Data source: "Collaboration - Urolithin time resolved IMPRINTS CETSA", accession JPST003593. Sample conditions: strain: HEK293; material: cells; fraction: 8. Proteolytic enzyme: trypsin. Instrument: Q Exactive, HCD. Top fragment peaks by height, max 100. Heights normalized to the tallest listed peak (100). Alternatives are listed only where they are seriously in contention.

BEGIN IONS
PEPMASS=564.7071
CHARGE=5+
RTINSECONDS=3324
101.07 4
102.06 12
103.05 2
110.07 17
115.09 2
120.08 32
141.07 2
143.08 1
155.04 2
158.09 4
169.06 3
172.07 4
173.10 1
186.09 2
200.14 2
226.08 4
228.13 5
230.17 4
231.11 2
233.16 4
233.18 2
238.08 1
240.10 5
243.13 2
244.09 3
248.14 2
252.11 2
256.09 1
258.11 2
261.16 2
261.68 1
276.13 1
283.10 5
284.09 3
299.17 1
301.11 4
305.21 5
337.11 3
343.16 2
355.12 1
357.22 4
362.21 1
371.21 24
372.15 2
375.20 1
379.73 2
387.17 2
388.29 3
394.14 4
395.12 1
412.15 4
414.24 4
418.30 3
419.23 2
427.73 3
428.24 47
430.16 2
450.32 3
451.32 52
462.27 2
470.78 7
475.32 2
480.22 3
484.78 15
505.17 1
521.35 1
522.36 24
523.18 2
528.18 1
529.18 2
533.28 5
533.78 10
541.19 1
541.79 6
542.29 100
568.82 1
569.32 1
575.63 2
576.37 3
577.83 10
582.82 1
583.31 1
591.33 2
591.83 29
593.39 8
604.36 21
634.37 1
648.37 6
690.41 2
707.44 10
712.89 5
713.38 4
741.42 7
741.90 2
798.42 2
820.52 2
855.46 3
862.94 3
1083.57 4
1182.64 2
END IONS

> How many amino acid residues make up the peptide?
The peptide has 20 residues.

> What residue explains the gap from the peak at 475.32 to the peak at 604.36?
Delta = 129.04; match: glutamate (E) (residue mass 129.04).

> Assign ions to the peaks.
101.07	Imm-Q
102.06	Imm-E
110.07	Imm-H
115.09	internal AA-CO
120.08	Imm-F
143.08	internal AA
158.09	internal NA-CO
172.07	internal GN
186.09	internal NA
200.14	internal NI-CO
226.08	internal NE-H2O
228.13	internal NI
233.16	internal FI-CO
240.10	internal EQ-H2O
243.13	internal LE
244.09	internal NE
248.14	internal QF-CO
252.11	internal HN
258.11	internal EQ
261.16	internal FI
261.68	y2++
276.13	internal QF
283.10	internal EGN-H2O
299.17	internal INA
301.11	internal EGN
305.21	cleaved tag
343.16	internal NID
362.21	b4-H2O++
371.21	b4++
372.15	internal NEQ
375.20	internal FIN
418.30	b1
419.23	b5-H2O++
428.24	b5++
430.16	internal EGNE
451.32	y1
475.32	b2
480.22	internal HNID
484.78	b6++
522.36	y2
533.28	b7-H2O++
533.78	b7-NH3++
542.29	b7++
576.37	a3
582.82	b8-H2O++
583.31	b8-NH3++
591.83	b8++
593.39	y3
604.36	b3
648.37	b9++
690.41	y4-NH3
707.44	y4
712.89	b10++
741.42	b4
798.42	b12++
820.52	y5
855.46	b5
862.94	b13++
1083.57	b7
1182.64	b8

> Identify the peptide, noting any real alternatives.
[+304.2071]-LGEHNIDVLEGNEQFINAAK[+304.2071]
Chance of being right: 0.99
Next best: nothing close